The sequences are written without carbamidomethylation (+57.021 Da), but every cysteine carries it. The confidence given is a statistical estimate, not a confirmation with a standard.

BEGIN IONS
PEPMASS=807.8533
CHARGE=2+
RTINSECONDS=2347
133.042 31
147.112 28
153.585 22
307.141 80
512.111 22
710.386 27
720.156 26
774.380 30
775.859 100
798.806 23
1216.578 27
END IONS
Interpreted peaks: parent-CH4SO++ at 775.859, y2 at 307.141, immonium C(cam) at 133.042, b6 at 774.380, y1 at 147.112, b6-CH4SO at 710.386
Proposed peptide: M(ox)REIIDMACTACK, 85%
Modified residues: oxidation on M1; Formula: C63H111N19O22S4; Calculated mass: 1613.7034 Da; Error: -7.0 ppm

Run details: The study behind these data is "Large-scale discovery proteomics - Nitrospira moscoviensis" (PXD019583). Taxonomy: Nitrospira moscoviensis. The sample: run type: fraction series; strain: M-1; genome: NZ_CP011801.1; material: cells; medium: NOB mineral salts medium with nitrite; setting: membrane bioreactor, steady state; extract: soluble protein fraction, high pH reversed-phase fractionated; fraction: high pH fraction 6. Digestion: trypsin. Acquired on Q Exactive.